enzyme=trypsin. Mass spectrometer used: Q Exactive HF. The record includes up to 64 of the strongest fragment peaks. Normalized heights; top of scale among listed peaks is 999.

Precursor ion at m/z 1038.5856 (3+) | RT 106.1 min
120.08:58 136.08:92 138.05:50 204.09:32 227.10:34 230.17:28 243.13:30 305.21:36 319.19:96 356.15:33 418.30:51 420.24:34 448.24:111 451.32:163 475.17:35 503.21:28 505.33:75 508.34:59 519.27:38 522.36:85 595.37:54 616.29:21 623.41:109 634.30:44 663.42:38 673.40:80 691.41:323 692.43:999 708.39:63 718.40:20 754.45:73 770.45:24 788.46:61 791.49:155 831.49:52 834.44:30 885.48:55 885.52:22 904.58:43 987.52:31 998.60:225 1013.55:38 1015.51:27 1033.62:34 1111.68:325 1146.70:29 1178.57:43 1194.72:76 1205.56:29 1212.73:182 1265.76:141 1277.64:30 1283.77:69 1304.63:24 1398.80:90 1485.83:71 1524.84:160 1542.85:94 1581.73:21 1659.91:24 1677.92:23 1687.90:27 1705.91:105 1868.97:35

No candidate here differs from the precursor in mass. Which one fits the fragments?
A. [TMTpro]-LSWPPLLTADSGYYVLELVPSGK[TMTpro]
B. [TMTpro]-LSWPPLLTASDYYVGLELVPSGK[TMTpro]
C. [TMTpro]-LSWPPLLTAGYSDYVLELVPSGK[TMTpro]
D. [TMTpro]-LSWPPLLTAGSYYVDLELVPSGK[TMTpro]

Which one? A, [TMTpro]-LSWPPLLTADSGYYVLELVPSGK[TMTpro]. Matched b and y ions by option: 22 for A, 18 for B, 19 for C and 17 for D.

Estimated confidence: 99%
Peak annotations:
- immonium Y, 136.08
- int. LE, 243.13
- intact tag, 305.21
- b1, 418.30
- y1, 451.32
- b2, 505.33
- y2, 508.34
- y3, 595.37
- a3, 663.42
- b3-H2O, 673.40
- b3, 691.41
- y4, 692.43
- b4-H2O, 770.45
- b4, 788.46
- y5, 791.49
- b5, 885.52
- y6, 904.58
- b6, 998.60
- y7, 1033.62
- b7, 1111.68
- y8, 1146.70
- b8-H2O, 1194.72
- b8, 1212.73
- b9-H2O, 1265.76
- b9, 1283.77
- b10, 1398.80
- b11, 1485.83
- b12-H2O, 1524.84
- b12, 1542.85
- a13, 1677.92
- b13-H2O, 1687.90
- b13, 1705.91
- b14, 1868.97